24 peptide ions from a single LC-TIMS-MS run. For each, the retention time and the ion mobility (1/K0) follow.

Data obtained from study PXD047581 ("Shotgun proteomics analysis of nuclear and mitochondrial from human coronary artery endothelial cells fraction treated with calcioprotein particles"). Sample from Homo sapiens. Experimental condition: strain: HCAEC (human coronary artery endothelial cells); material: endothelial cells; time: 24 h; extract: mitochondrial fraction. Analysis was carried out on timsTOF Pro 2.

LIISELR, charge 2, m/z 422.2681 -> 1/K0 0.800, RT 25.7 min
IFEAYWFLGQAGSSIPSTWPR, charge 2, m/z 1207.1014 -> 1/K0 1.284, RT 51.9 min
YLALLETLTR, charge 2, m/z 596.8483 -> 1/K0 0.889, RT 44.7 min
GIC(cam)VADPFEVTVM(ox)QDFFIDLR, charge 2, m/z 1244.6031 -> 1/K0 1.300, RT 53.4 min
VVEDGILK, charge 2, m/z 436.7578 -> 1/K0 0.771, RT 16.7 min
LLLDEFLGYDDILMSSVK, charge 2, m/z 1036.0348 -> 1/K0 1.212, RT 53.6 min
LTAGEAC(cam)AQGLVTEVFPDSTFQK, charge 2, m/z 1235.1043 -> 1/K0 1.284, RT 44.6 min
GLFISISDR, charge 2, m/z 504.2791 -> 1/K0 0.849, RT 33.1 min
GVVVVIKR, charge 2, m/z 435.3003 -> 1/K0 0.786, RT 12.4 min
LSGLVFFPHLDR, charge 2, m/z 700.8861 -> 1/K0 1.018, RT 42.1 min
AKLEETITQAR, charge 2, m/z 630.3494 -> 1/K0 0.915, RT 12.2 min
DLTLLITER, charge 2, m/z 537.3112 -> 1/K0 0.877, RT 39.5 min
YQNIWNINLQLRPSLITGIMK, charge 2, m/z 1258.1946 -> 1/K0 1.328, RT 50.8 min
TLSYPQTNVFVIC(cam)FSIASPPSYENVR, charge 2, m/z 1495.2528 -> 1/K0 1.433, RT 51.2 min
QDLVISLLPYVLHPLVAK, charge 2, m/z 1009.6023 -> 1/K0 1.316, RT 52.7 min
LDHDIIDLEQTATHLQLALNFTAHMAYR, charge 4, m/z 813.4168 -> 1/K0 1.037, RT 51.2 min
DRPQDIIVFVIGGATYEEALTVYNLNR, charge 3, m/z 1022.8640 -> 1/K0 1.039, RT 53.8 min
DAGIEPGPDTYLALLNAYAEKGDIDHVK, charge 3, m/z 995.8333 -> 1/K0 1.131, RT 48.6 min
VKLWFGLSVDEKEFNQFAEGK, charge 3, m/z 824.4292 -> 1/K0 1.002, RT 45.6 min
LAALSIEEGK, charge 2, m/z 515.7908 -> 1/K0 0.854, RT 21.5 min
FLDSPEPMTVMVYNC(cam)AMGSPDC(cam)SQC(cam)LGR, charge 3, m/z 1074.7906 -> 1/K0 1.080, RT 46.7 min
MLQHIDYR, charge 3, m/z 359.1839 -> 1/K0 0.727, RT 12.4 min
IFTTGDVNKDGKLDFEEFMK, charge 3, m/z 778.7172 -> 1/K0 1.006, RT 38.7 min
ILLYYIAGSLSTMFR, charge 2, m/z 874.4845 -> 1/K0 1.103, RT 53.5 min